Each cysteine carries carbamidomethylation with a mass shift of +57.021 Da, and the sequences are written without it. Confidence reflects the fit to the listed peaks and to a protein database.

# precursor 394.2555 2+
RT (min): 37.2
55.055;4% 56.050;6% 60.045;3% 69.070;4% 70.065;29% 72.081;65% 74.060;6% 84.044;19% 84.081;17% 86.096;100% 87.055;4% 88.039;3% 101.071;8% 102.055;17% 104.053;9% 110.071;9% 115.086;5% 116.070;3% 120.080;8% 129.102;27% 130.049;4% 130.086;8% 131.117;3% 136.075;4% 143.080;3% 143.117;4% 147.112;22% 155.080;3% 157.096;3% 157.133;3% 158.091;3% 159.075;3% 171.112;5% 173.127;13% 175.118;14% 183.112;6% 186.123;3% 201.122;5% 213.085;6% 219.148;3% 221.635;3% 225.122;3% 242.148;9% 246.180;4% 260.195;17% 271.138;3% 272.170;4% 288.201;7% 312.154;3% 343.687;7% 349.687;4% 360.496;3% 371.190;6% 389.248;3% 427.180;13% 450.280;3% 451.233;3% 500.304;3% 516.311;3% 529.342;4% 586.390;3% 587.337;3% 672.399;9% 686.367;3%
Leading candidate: TALLTLR, uncertain
Measured neutral mass: 786.496 Da
Fragment assignments:
74.060: a(1)+
86.096: L/I immonium
155.080: b(2)-H2O+
158.091: y(1)-NH3+
175.118: y(1)+
288.201: y(2)+
389.248: y(3)+
500.304: b(5)+

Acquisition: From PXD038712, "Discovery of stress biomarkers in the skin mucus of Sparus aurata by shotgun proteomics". Species sampled: Sparus aurata. Sample details: material: skin mucus; treatment: repeated net-handling. The enzyme used for digestion was trypsin. Mass spectrometer: Q Exactive.